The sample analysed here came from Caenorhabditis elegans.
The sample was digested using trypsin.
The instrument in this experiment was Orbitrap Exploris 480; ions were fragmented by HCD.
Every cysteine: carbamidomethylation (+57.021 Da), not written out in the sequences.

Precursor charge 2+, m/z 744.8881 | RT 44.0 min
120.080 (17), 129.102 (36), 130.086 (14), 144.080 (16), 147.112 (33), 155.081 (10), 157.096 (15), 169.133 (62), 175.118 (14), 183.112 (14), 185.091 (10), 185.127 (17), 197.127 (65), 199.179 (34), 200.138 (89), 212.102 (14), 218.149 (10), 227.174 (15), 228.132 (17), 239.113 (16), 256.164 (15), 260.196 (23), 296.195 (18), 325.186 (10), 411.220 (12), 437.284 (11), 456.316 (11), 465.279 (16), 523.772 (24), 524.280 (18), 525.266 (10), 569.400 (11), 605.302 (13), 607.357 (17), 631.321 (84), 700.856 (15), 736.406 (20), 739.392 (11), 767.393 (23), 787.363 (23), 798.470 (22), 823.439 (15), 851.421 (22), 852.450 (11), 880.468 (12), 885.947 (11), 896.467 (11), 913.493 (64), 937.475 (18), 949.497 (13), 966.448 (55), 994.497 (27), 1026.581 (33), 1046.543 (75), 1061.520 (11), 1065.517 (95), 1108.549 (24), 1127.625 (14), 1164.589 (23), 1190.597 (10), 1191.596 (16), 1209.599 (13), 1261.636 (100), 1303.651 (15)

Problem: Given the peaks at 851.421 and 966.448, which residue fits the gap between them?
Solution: The gap equals 115.027 and corresponds to aspartate (D), which has a residue mass of 115.027.

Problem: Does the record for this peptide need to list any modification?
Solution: The answer is no.

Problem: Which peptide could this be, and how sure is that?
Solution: NLPVVDDEGYIVR
Confidence: confident

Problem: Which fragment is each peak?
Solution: 175.118 (y1), 200.138 (a2), 228.132 (b2), 296.195 (int(PVV)), 325.186 (b3), 411.220 (int(PVVD)), 607.357 (y5), 631.321 (y11²⁺), 851.421 (y7), 966.448 (y8), 1065.517 (y9), 1164.589 (y10), 1261.636 (y11)

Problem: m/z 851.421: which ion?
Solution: The ion observed at m/z 851.421 is y7. It represents the last 7 residues (DEGYIVR), charge 1+.